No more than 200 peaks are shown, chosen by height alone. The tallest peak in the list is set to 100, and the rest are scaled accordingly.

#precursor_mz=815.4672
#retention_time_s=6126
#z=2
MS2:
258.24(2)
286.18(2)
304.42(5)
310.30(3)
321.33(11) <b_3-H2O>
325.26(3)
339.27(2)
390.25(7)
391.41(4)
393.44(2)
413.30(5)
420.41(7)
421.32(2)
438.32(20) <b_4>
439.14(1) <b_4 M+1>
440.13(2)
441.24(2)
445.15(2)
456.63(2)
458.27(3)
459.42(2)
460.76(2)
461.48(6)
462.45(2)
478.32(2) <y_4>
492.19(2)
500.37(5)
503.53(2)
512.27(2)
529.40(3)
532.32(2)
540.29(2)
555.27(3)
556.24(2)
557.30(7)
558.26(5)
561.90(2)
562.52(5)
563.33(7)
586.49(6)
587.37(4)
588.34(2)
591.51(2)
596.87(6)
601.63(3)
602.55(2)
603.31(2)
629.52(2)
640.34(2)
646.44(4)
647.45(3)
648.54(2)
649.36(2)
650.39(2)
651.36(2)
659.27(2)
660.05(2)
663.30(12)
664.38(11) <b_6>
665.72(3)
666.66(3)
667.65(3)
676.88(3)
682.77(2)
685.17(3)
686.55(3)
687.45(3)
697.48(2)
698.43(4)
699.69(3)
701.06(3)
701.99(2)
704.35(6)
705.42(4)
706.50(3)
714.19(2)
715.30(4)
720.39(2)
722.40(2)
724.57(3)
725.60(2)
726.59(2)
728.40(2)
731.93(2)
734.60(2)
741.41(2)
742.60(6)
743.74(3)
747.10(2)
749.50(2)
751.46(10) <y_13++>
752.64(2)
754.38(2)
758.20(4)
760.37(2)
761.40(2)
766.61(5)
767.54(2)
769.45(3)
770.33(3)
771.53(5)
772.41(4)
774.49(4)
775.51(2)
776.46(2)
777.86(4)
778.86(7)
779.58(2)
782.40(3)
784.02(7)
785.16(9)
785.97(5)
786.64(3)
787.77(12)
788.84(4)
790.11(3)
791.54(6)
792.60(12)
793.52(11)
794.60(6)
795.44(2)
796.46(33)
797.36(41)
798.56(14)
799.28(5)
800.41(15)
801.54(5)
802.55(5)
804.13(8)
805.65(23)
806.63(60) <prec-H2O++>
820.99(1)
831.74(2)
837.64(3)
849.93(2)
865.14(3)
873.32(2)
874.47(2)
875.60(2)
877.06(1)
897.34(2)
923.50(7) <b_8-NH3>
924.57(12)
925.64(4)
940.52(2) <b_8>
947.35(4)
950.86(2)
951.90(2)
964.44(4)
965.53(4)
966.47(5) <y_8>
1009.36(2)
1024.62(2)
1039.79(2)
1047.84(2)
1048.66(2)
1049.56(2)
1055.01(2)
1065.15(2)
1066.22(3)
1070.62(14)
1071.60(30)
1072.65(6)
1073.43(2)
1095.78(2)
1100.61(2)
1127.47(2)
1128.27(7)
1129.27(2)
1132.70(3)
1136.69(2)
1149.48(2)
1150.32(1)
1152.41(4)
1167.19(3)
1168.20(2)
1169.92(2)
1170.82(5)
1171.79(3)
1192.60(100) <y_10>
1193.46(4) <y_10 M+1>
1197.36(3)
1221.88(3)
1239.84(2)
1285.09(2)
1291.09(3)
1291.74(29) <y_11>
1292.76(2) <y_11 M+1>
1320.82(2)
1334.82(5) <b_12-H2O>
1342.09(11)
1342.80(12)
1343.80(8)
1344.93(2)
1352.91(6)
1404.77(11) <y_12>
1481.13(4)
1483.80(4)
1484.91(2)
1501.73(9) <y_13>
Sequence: KPIVPEEFVLSIMK (99%)
Mods: none
Formula: C77H128N16O20S
Precursor error: -0.8 ppm
Backbone bonds with an ion: 7 of 13
Protein match: tRNA acetyltransferase TAN1 (TAN1, P53072)
Residues whose order the peaks leave open: P5-E6, E7-F8, V9-L10, S11-K14

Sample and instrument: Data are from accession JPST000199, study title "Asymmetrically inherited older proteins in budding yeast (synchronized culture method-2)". The specimen is from Saccharomyces cerevisiae. Experimental condition: run type: fraction series; material: daughter cells; time: one synchronized cell cycle from virgin G1 cells; fraction: 11. Proteins were proteolysed with trypsin. Source instrument: LTQ Orbitrap. Fragment m/z values are accurate only to about 0.5.